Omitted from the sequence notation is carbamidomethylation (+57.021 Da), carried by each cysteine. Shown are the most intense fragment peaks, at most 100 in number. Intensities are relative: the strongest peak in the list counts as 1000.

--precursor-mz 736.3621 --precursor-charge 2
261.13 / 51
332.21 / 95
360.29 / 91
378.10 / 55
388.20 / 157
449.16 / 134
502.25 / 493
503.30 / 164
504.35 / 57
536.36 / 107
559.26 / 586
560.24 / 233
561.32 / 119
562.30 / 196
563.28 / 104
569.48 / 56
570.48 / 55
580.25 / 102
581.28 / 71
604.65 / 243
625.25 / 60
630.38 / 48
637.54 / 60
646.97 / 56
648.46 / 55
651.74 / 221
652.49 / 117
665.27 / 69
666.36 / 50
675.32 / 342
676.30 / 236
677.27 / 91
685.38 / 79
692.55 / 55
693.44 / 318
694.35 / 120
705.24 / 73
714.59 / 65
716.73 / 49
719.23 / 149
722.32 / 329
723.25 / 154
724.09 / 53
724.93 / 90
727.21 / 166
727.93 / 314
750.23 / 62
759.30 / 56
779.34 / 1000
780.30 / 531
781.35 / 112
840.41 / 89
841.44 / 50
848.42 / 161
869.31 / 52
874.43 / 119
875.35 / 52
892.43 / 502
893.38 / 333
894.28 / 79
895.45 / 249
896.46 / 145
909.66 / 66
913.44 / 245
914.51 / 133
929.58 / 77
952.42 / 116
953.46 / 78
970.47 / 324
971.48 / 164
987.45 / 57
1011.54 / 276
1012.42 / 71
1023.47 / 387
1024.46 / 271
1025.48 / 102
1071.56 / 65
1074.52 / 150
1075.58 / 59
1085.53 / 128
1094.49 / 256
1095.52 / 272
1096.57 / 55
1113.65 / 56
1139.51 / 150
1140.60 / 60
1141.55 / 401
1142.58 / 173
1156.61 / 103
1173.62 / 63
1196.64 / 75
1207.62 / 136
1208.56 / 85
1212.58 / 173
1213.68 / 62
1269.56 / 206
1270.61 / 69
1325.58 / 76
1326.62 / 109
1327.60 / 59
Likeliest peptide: YTIAMLGYGPEEK, probability 99%
Error: +2.2 ppm | Bond coverage: 10 of 12 | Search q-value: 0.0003 | Source protein: Lactoylglutathione lyase (KP509_04G088800, A0A8T2V280) | Precursor neutral mass: 1470.710 Da | Residues the ladder does not order: Y1-T2, P10-E11
Marked peaks: 502.25 y4, 559.26 y5, 722.32 y6, 779.34 y7, 892.43 y8, 1023.47 y9, 1094.49 y10, 1207.62 y11, 378.10 b3, 449.16 b4, 580.25 b5, 693.44 b6, 750.23 b7, 913.44 b8, 970.47 b9, 1196.64 b11, 1325.58 b12, 388.20 y3-NH3, 705.24 y6-NH3, 874.43 y8-H2O, 562.30 b5-H2O, 675.32 b6-H2O, 895.45 b8-H2O, 952.42 b9-H2O, 727.21 parent-H2O++, 503.30 y4 iso1, 560.24 y5 iso1, 694.35 b6 iso1, 723.25 y6 iso1, 780.30 y7 iso1, 893.38 y8 iso1, 896.46 b8-H2O iso1, 914.51 b8 iso1, 953.46 b9-H2O iso1, 971.48 b9 iso1, 1024.46 y9 iso1, 1208.56 y11 iso1

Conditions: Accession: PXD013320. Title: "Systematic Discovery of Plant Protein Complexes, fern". The analysed material came from Ceratopteris richardii. Recorded for this sample: run type: fraction series; material: frond extract; extract: native extract, size exclusion chromatography. Proteolysis: trypsin. Analysis was carried out on Orbitrap Fusion. Low-resolution MS/MS; allow 0.5 m/z on fragment masses.